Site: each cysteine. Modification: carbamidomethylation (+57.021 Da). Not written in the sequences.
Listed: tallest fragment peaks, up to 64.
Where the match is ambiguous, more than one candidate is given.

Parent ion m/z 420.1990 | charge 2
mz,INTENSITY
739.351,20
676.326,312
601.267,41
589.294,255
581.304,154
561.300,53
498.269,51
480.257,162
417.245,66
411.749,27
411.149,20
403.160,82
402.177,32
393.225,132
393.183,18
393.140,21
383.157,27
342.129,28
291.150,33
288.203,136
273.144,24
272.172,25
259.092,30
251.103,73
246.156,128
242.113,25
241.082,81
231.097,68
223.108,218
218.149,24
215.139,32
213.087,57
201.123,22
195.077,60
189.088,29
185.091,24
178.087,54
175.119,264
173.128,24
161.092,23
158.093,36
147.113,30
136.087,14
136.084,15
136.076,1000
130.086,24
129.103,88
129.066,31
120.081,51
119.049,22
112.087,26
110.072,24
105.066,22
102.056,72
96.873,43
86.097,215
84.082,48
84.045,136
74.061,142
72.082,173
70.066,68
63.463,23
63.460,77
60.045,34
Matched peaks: 60.05 is Imm-S, 74.06 is Imm-T, 84.05 is Imm-E-18, 102.06 is a1, 112.09 is Imm-R-17, 120.08 is Imm-F, 158.09 is y1-17, 175.12 is y1, 231.10 is a2, 241.08 is b2-18, 246.16 is y2, 259.09 is b2, 342.13 is b3-18, 393.23 is y3, 480.26 is y4, 581.30 is y5
Proposed sequence: EETSFAR
Estimated confidence: 99%
PTMs: none | Formula: C35H54N10O14 | Monoisotopic mass: 838.3821 Da | Precursor mass error: +1.6 ppm | Intensity explained: 29% | Cleavages seen: 5 of 6 | Measured neutral mass: 838.383 Da

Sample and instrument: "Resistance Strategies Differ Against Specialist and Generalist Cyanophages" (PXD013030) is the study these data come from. Conditions of this sample: organism: Synechococcus; treatment: cyanophage infection. Digestion protease: trypsin. Note that the data were acquired on Q Exactive with HCD fragmentation.